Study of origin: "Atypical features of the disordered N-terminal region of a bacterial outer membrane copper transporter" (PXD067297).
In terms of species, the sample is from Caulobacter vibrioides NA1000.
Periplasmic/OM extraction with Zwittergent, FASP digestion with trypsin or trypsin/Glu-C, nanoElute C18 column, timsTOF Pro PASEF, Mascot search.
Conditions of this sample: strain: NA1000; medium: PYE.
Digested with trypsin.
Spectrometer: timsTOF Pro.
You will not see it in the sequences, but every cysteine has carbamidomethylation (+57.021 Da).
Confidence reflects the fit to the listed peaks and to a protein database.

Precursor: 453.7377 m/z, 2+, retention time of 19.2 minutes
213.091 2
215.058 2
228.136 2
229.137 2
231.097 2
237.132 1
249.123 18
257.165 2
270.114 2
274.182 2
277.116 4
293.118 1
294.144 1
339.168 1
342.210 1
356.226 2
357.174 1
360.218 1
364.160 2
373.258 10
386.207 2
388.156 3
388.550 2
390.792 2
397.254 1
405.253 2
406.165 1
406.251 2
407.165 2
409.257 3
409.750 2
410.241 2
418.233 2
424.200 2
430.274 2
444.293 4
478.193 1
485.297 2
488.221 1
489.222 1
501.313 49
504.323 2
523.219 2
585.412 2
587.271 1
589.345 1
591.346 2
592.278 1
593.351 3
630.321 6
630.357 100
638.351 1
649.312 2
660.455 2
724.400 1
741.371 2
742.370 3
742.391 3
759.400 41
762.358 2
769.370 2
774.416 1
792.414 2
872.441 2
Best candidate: FEAADVVR (0.80)
Marked peaks: 630.357 is y6; 759.400 is y7; 249.123 is a2; 373.258 is y3; 277.116 is b2; 742.370 is y7-NH3; 274.182 is y2; 257.165 is y2-NH3; 356.226 is y3-NH3; 357.174 is int(AADV)